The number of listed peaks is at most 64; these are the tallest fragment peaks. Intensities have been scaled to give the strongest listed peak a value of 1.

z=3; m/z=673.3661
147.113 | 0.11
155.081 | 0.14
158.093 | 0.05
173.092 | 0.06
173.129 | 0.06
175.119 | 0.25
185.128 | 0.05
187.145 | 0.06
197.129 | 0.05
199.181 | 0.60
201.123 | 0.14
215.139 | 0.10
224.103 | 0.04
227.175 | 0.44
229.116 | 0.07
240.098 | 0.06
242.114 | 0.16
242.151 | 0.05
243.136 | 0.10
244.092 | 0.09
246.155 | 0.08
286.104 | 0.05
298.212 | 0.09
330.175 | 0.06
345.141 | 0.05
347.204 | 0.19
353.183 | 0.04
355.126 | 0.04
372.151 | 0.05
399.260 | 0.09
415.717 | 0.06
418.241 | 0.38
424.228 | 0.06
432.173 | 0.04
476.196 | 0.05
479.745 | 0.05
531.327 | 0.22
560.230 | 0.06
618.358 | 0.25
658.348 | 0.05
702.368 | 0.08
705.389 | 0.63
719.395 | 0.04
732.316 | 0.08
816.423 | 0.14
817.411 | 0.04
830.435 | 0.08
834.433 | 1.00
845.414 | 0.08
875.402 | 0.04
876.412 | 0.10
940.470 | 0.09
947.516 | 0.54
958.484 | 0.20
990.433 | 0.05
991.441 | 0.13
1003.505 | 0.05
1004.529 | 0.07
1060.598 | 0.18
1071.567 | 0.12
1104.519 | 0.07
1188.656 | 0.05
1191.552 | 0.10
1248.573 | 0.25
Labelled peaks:
y1	175.119
y2	246.155
y3	347.204
y4	418.241
y5	531.327
y6	618.358
y7	705.389
y8	834.433
y9	947.516
y10	1060.598
y11	1188.656
b2	227.175
b3	298.212
b4	399.260
b7	702.368
b9	958.484
b10	1071.567
y1-NH3	158.093
y3-NH3	330.175
y8-H2O	816.423
y8-NH3	817.411
b9-H2O	940.470
a2	199.181
int(AT-H2O)	155.081
int(AT)	173.092
int(SL-CO)	173.129
int(LA)	185.128
int(SL)	201.123
int(IE-CO)	215.139
int(QL)	242.151
int(IE)	243.136
int(DQ)	244.092
int(TDQ)	345.141
int(DQQ)	372.151
int(STDQ)	432.173
Top candidate: LLATSTDQQLIESSLATAR, probability 99%
Modifications: none; Formula: C85H148N24O32; Monoisotopic mass: 2017.0691 Da; Intensity explained: 75%; Bonds covered: 15 of 18; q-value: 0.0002

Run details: Species listed for the study: Caenorhabditis elegans and Homo sapiens. The digest was prepared with trypsin. Spectra from Q Exactive HF, fragmentation method HCD.